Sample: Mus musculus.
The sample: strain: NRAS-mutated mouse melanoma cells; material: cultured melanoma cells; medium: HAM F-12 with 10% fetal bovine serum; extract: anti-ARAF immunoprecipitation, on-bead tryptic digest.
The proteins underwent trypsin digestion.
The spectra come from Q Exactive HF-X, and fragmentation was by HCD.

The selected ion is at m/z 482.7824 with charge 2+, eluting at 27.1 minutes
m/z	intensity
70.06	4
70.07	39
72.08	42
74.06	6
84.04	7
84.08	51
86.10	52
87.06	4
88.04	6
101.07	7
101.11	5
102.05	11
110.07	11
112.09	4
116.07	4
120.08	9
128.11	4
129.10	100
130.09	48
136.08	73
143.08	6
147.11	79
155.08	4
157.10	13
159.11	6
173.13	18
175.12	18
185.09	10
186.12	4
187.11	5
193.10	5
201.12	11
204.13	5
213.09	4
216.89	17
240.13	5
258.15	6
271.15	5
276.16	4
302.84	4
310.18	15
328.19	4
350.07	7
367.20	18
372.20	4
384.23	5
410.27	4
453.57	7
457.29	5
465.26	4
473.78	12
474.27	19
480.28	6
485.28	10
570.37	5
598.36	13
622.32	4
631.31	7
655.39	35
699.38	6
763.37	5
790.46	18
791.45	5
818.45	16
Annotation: 129.10 y1-H2O, 147.11 y1, 136.08 immonium Y, 86.10 immonium L/I, 84.08 immonium K-NH3, 130.09 y1-NH3, 655.39 b6, 474.27 precursor-NH3^2, 790.46 a7, 367.20 y3, 818.45 b7, 310.18 y2, 598.36 b5, 473.78 precursor-H2O^2, 485.28 b4, 74.06 immonium T, 480.28 y4, 271.15 b2, 570.37 a5, 457.29 a4, 101.11 immonium K, 372.20 b3, 87.06 a1, 112.09 immonium R-NH3, 328.19 b6^2
Best match: NRTILGYK
Confidence: 99%
Other candidates: none found
Molecular formula: C43H73N13O12
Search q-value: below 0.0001
Order taken from the database: N1-R2